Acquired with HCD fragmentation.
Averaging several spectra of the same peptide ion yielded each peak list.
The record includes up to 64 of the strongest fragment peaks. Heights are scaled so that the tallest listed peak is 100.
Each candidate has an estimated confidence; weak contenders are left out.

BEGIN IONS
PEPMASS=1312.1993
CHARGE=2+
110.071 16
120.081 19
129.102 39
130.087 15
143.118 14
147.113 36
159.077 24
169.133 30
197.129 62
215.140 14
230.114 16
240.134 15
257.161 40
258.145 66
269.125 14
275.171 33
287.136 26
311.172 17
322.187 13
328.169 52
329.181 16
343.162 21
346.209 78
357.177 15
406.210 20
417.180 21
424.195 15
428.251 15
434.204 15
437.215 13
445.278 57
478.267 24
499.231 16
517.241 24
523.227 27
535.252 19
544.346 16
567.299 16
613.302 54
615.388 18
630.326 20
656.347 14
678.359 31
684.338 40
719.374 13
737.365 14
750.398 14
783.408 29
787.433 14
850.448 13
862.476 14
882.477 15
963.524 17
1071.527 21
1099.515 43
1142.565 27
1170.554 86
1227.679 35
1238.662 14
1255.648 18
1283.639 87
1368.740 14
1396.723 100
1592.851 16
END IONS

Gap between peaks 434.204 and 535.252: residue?
The peaks are 101.048 apart, matching threonine (T) with residue mass 101.048.

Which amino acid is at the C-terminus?
Lysine [K].

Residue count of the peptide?
It contains 27 residues.

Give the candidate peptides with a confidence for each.
1) SAAGFTLAGADHAIIPVMLGDAVVAQK - 99%

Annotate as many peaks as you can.
110.071 (imm. H); 120.081 (imm. F); 129.102 (y1-H2O); 130.087 (y1-NH3); 147.113 (y1); 159.077 (b2); 169.133 (internal PV-CO); 197.129 (internal PV); 215.140 (internal TL); 230.114 (b3); 257.161 (y2-H2O); 258.145 (y2-NH3); 269.125 (b4-H2O); 275.171 (y2); 287.136 (b4); 322.187 (internal HAI); 328.169 (internal PVM); 329.181 (y3-NH3); 343.162 (internal GDAV); 346.209 (y3); 357.177 (internal LGDA); 406.210 (a5); 417.180 (internal MLGD); 428.251 (y4-NH3); 434.204 (b5); 437.215 (internal DHAI); 445.278 (y4); 517.241 (b6-H2O); 535.252 (b6); 544.346 (y5); 613.302 (internal PVMLGD); 615.388 (y6); 630.326 (b7-H2O); 719.374 (b8); 787.433 (y8); 1071.527 (a12); 1099.515 (b12); 1142.565 (a13); 1170.554 (b13); 1227.679 (y12); 1255.648 (a14); 1283.639 (b14); 1368.740 (a15); 1396.723 (b15); 1592.851 (b17)

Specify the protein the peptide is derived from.
2-amino-3-ketobutyrate coenzyme A ligase (kbl, P0AB77), residues 314 to 340.

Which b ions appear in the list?
b2, b3, b4, b5, b6, b8, b12, b13, b14, b15 and b17.